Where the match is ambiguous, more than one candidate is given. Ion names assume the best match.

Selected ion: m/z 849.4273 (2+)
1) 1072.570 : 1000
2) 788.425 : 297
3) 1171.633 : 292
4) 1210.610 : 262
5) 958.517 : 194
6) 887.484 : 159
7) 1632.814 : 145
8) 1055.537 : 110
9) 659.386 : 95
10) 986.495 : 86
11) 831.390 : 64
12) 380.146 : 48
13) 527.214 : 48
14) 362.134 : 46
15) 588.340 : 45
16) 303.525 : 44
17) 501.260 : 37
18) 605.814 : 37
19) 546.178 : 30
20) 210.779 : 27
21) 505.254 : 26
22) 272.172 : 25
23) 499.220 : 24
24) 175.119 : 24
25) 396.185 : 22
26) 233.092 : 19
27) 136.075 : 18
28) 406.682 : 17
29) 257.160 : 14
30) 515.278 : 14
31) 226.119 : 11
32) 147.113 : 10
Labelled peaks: 175.12 y(1), 588.34 y(5), 659.39 y(6), 788.43 y(7), 887.48 y(8), 958.52 y(9), 1072.57 y(10), 1171.63 y(11), 380.15 b(3), 527.21 b(4), 1055.54 y(10)-NH3, 233.09 b(2)-H2O, 362.13 b(3)-H2O, 499.22 a(4), 257.16 internal AGK, 136.08 imm Y
Best match: YSEFVNAVEAGKVER
Posterior probability: 99%
Modifications: none | Calculated mass: 1696.8420 Da | Mass error: -1.2 ppm | Cleavages seen: 9 of 14 | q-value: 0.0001 | Organism: Chlamydomonas reinhardtii

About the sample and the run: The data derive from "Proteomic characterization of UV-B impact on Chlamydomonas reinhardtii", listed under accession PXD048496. The material is from Chlamydomonas reinhardtii. Experimental condition: material: cells, membrane-enriched pellet; treatment: control (UV-B blocked); time: 16 h; medium: High Salt Medium. The digest was prepared with trypsin. Instrument used: Q Exactive HF.